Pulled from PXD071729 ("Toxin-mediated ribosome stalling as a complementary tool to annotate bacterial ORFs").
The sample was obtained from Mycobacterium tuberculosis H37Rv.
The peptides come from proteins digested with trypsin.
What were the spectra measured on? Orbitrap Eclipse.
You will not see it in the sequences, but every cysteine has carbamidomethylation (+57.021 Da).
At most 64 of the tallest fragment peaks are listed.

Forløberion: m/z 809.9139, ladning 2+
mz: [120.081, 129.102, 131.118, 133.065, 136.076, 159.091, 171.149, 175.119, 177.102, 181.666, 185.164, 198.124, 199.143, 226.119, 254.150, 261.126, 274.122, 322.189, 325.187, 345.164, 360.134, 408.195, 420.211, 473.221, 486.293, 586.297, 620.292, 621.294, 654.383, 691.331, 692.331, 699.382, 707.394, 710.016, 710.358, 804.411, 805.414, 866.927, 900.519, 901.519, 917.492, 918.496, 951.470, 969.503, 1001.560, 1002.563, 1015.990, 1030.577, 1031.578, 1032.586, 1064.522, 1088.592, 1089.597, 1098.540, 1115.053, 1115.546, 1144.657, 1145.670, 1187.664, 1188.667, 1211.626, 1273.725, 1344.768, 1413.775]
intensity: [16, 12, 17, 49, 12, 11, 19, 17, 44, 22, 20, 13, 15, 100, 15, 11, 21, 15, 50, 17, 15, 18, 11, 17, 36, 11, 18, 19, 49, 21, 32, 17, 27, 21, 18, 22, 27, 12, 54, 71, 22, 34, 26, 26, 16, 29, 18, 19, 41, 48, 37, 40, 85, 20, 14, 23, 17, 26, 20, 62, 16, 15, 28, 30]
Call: LFM[+15.9949]LEWEPAPLEK
Match probability: 90%
Modified residues: oxidation on M3 | Theoretical neutral mass: 1617.8113 Da | Error: +1.2 ppm | Share of listed intensity explained: 12% | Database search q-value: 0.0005 | Protein match: Phenolphthiocerol/phthiocerol polyketide synthase subunit C (ppsC, P96202)
Peaks accounted for: imm(F) at 120.08, y1-H2O at 129.10, imm(W) at 159.09, b3 at 408.20, y4 at 486.29, y6 at 654.38, y8 at 969.50, y9 at 1098.54, y10 at 1211.63
Likely interfering peptide: LCAQILLLAAEDASK (2+, m/z 808.44): b2 at 274.12, y4 at 420.21, b4 at 473.22, y6 at 620.29, b6 at 699.38, y8 at 804.41, y9 at 917.49, y10 at 1030.58